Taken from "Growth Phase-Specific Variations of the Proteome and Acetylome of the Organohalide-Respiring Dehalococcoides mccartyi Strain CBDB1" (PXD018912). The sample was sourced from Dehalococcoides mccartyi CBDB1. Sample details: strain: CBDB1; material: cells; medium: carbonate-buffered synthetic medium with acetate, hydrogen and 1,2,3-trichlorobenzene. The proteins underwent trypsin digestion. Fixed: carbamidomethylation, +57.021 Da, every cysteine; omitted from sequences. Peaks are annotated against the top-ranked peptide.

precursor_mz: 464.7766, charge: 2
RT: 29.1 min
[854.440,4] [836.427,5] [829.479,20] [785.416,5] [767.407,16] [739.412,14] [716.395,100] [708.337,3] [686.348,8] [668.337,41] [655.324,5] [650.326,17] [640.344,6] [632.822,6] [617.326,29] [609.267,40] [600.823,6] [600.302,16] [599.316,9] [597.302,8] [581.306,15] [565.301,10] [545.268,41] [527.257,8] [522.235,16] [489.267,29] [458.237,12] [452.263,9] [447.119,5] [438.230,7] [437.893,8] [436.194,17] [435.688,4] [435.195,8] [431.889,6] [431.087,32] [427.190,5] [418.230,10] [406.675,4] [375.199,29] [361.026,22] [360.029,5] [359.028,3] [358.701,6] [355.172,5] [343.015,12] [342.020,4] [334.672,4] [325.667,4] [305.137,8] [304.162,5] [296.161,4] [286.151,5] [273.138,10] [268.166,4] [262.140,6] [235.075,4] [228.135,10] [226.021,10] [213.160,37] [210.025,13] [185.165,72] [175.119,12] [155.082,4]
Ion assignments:
262.140: y2 +DK
418.230: y4 +GV
489.267: y5 +A
617.326: y6 +Q
716.395: y7 +V
358.701: y7++
829.479: y8 +L
213.160: b2 +VL
599.316: y6-H2O
600.302: y6-NH3
185.165: a2
228.135: AGV internal
Rank 1: VLVQAGVDK (confidence 99%)
Precursor mass error: -0.3 ppm
Intensity explained: 38%
Backbone bonds with an ion: 6 of 8
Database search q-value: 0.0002
Observed mass: 927.539 Da
Stretches of unproven order: G6-V7, D8-K9
Apparently also in the isolation window: EAIRESVSM(+15.99)AER [z=3] - y1 175.119, y2 304.162, y3 375.199, y4 522.235, y5 609.267, b6 686.348, y6 708.337, b7 785.416